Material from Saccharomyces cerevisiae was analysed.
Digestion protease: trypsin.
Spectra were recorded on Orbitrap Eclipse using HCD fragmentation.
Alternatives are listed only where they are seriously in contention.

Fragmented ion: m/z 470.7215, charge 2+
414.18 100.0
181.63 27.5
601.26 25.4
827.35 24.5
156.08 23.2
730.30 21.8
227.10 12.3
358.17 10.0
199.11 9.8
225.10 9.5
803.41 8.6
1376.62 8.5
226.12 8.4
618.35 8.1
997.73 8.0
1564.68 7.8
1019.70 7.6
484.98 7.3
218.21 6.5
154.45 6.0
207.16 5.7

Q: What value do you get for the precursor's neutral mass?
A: First m/z − 1.00728, then × 2: 939.428 Da.

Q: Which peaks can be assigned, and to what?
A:
| m/z | ion |
|---|---|
| 156.08 | y1 +H |
| 358.17 | y3 +TT |
| 601.26 | y5 +NE |
| 730.30 | y6 +E |
| 827.35 | y7 +P |
| 414.18 | y7^2 |
| 199.11 | int. PE-CO |
| 227.10 | int. PE |

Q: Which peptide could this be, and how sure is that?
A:
1. IPENETTH - very strong, 99%

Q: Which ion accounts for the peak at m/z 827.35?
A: m/z 827.35 is identified as y7, representing the last 7 residues (PENETTH), charge 1+.

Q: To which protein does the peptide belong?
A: ISWI chromatin-remodeling complex ATPase ISW1 (ISW1, P38144), residues 1122 to 1129.

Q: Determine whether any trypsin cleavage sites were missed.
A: It has none.